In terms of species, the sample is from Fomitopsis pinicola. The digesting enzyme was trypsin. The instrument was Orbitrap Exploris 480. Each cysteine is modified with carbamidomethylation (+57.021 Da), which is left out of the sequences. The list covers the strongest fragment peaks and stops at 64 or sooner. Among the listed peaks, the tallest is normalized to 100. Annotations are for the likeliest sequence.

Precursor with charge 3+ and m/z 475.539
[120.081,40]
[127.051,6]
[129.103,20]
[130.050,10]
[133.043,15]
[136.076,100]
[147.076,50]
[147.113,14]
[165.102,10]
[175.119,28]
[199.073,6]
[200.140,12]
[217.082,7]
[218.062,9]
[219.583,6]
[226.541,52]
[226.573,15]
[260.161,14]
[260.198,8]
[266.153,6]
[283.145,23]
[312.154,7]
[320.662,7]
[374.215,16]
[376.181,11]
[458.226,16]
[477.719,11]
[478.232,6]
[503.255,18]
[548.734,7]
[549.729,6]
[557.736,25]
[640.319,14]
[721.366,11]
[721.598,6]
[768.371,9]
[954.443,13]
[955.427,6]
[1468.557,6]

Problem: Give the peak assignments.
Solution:
175.12 y1 +R
374.22 y3 +AQ
503.26 y4 +E
640.32 y5 +H
320.66 y5(2+)
768.37 y6 +Q
954.44 y8 +GE
477.72 y8(2+)
557.74 y9(2+) +C
312.15 y5-NH3(2+)
376.18 y6-NH3(2+)
548.73 y9-H2O(2+)
283.15 a2
218.06 int. CG
120.08 immonium F
133.04 immonium C(cam)
136.08 immonium Y

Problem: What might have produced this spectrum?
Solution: YFCGEQHEAQR
Confidence: very high